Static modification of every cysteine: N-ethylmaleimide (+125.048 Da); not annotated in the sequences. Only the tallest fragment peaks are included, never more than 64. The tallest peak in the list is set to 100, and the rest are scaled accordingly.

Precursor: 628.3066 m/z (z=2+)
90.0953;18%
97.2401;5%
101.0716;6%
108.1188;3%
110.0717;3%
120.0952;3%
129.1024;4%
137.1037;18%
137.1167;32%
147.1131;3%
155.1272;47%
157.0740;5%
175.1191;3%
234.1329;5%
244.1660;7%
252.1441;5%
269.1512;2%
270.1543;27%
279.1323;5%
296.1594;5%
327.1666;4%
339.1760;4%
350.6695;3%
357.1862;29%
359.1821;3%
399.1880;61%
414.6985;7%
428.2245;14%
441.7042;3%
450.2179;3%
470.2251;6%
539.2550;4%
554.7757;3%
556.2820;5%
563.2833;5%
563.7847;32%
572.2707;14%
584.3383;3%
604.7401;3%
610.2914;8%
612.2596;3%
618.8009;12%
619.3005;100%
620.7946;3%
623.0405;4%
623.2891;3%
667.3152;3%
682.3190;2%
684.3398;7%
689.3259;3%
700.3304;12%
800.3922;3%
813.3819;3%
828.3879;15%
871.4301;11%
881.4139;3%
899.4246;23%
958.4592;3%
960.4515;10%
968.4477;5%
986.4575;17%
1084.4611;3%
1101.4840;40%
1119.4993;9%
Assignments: y1 = 155.1272, y2 = 270.1543, y3 = 357.1862, y4 = 428.2245, y5 = 556.2820, y6 = 684.3398, y7 = 813.3819, y8 = 960.4515, y9++ = 563.7847, b2 = 296.1594, b4 = 572.2707, b5 = 700.3304, b5++ = 350.6695, b6 = 828.3879, b6++ = 414.6985, b7 = 899.4246, b7++ = 450.2179, b8 = 986.4575, b9 = 1101.4840, y1-H2O = 137.1167, y2-H2O = 252.1441, y3-H2O = 339.1760, y5-NH3 = 539.2550, y6-NH3 = 667.3152, y9-H2O++ = 554.7757, b2-NH3 = 279.1323, b5-H2O = 682.3190, b7-H2O = 881.4139, b7-NH3++ = 441.7042, b8-H2O = 968.4477, b9-NH3 = 1084.4611, a6 = 800.3922, a7 = 871.4301, a8 = 958.4592, p-H2O++ = 619.3005, imm Q = 101.0716
Peptide matches:
1. ER(+10)FEQQASDK(+8) | confident, 99%
PTMs: a heavy SILAC label on R2 and a heavy SILAC label on K10
Formula: C39[13C]12H80N10[15N]6O20
Stretches of unproven order: none

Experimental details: Taxon: Drosophila melanogaster. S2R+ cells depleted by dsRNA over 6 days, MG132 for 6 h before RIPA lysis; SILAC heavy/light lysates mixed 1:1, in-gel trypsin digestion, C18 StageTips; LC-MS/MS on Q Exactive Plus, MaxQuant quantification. Conditions of this sample: strain: S2R+; material: cells; silac mix: Hakai knockdown (heavy) vs lacZ control knockdown (light), forward. Protease: trypsin. How were the spectra acquired? On Q Exactive Plus, using HCD.